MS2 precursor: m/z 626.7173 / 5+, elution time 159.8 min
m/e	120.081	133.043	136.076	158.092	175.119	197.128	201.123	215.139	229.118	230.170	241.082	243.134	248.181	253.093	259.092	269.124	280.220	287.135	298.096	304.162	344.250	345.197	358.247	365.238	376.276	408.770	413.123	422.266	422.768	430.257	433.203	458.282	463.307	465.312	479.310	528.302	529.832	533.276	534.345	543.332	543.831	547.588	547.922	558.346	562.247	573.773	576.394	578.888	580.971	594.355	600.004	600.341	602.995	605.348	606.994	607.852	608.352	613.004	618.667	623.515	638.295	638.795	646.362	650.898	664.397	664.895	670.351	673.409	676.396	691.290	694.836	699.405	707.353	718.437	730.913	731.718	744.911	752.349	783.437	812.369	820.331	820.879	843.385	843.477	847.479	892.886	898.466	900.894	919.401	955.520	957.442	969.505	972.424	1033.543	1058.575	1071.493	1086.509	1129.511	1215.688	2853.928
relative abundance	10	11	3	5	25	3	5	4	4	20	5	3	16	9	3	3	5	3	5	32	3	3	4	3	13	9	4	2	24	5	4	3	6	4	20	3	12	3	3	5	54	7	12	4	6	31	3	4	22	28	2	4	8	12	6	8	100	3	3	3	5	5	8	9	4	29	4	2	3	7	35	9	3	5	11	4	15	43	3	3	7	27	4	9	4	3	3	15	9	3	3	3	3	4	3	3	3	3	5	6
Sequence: no peptide assigned

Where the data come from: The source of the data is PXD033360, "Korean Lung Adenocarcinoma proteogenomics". Taxonomy: Homo sapiens. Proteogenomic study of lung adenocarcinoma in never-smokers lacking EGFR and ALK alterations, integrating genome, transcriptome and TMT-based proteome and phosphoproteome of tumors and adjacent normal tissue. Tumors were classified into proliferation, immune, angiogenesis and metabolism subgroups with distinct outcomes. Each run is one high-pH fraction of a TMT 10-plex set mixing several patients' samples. Peptides were produced with trypsin as the protease. Run on Q Exactive, fragmented with HCD.